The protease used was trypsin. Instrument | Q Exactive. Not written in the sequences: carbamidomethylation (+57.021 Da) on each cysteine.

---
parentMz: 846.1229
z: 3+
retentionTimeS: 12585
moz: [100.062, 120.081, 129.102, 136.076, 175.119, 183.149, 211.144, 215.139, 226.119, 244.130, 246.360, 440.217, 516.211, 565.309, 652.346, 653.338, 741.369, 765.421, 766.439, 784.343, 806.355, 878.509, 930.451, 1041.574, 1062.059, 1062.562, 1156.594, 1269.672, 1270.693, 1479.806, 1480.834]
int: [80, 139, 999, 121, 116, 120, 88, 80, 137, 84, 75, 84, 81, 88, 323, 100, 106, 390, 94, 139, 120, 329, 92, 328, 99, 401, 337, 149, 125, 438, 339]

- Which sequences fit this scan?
  LGDKPETGMKPLLDYLLSLNYR - almost certain, 99%

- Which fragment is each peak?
  175.119 is y1; 565.309 is y4; 652.346 is y5; 765.421 is y6; 878.509 is y7; 1041.574 is y8; 1156.594 is y9; 1269.672 is y10; 1479.806 is y12; 1062.059 is y18 2+; 741.369 is b7; 183.149 is internal-PL-CO; 211.144 is internal-PL; 244.130 is internal-DK; 516.211 is internal-PETGM; 136.076 is immonium Y